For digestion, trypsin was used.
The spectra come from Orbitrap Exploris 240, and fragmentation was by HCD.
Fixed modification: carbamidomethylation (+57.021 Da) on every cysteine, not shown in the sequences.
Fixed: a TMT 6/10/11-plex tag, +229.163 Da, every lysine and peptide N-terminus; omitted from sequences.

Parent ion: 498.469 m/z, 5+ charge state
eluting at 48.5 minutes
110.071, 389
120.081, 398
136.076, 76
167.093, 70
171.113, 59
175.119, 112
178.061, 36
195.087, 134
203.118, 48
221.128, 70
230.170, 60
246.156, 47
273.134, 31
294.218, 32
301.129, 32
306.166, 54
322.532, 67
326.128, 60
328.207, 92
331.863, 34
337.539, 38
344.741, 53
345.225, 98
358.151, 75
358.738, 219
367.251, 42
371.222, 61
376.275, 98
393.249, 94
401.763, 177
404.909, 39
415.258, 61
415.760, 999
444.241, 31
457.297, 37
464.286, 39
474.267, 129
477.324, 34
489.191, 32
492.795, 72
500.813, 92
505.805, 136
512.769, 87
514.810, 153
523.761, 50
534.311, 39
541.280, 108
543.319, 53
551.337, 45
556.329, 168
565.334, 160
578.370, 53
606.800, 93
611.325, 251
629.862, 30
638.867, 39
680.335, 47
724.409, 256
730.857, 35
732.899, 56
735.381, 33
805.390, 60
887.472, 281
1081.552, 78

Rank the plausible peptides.
  KENPTTFMGHYLHEVAR | 99%

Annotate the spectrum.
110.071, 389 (Imm-H)
120.081, 398 (Imm-F)
136.076, 76 (Imm-Y)
167.093, 70 (int. GH-CO)
171.113, 59 (int. VA)
175.119, 112 (y1+)
178.061, 36 (none)
195.087, 134 (int. GH)
203.118, 48 (none)
221.128, 70 (none)
230.170, 60 (intact tag)
246.156, 47 (y2+)
273.134, 31 (int. HY-CO)
294.218, 32 (b1++)
301.129, 32 (int. HY)
306.166, 54 (y5++)
322.532, 67 (none)
326.128, 60 (int. MGH)
328.207, 92 (none)
331.863, 34 (none)
337.539, 38 (none)
344.741, 53 (none)
345.225, 98 (y3+)
358.151, 75 (int. GHY)
358.738, 219 (b2++)
367.251, 42 (none)
371.222, 61 (none)
376.275, 98 (none)
393.249, 94 (none)
401.763, 177 (none)
404.909, 39 (none)
415.258, 61 (none)
415.760, 999 (b3++)
444.241, 31 (y7++)
457.297, 37 (none)
464.286, 39 (b4++)
474.267, 129 (y4+)
477.324, 34 (none)
489.191, 32 (int. MGHY)
492.795, 72 (none)
500.813, 92 (none)
505.805, 136 (b5-H2O++)
512.769, 87 (y8++)
514.810, 153 (b5++)
523.761, 50 (none)
534.311, 39 (none)
541.280, 108 (y9++)
543.319, 53 (none)
551.337, 45 (none)
556.329, 168 (b6-H2O++)
565.334, 160 (b6++)
578.370, 53 (none)
606.800, 93 (y10++)
611.325, 251 (y5+)
629.862, 30 (b7-H2O++)
638.867, 39 (b7++)
680.335, 47 (y11++)
724.409, 256 (y6+)
730.857, 35 (y12++)
732.899, 56 (b9++)
735.381, 33 (none)
805.390, 60 (none)
887.472, 281 (y7+)
1081.552, 78 (y9+)

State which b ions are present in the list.
b1, b2, b3, b4, b5, b6, b7 and b9.